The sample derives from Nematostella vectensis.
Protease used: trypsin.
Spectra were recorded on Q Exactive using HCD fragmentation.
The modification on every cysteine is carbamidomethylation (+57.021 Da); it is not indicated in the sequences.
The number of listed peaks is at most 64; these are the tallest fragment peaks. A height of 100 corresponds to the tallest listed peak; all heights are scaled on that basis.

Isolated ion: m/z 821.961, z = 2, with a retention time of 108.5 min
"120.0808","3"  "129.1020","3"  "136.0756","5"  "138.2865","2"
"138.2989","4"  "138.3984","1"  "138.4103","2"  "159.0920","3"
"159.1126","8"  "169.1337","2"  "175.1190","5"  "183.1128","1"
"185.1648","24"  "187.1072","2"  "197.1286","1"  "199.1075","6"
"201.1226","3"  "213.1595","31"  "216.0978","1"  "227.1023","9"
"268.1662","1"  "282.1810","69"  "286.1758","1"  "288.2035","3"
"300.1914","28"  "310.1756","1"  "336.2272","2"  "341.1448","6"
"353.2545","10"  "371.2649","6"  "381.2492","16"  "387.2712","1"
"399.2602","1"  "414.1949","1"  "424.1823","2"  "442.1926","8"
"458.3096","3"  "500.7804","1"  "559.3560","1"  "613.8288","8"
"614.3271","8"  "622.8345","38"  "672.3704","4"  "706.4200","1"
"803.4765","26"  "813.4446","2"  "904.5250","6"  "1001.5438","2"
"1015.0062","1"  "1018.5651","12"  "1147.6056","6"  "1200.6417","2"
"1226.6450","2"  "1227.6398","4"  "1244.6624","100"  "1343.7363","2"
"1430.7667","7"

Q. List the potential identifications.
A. VLSVPENTPFTAVLR (99%)

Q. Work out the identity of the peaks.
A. y11 1244.6624 | b3-H2O 282.1810 | y11 2+ 622.8345 | b2 213.1595 | b3 300.1914 | y7 803.4765 | a2 185.1648 | b4-H2O 381.2492 | y9 1018.5651 | internal-PE 227.1023 | y11-NH3 2+ 614.3271 | y11-H2O 2+ 613.8288 | internal-SV-CO 159.1126 | internal-PENT 442.1926 | y13 1430.7667 | internal-PEN 341.1448 | y10 1147.6056 | internal-TP 199.1075 | a4 371.2649 | y8 904.5250 | y1 175.1190 | y12 2+ 672.3704 | y11-NH3 1227.6398 | Imm-F 120.0808 | internal-LS 201.1226 | y2 288.2035 | y4 458.3096 | y11-H2O 1226.6450 | internal-SV 187.1072 | y9-NH3 1001.5438 | internal-VP-CO 169.1337 | y12 1343.7363 | parent-NH3 2+ 813.4446 | internal-NT 216.0978 | b4 399.2602 | y5 559.3560 | internal-VP 197.1286 | y6 706.4200 | y3 387.2712 | y9-H2O 2+ 500.7804 | internal-LS-H2O 183.1128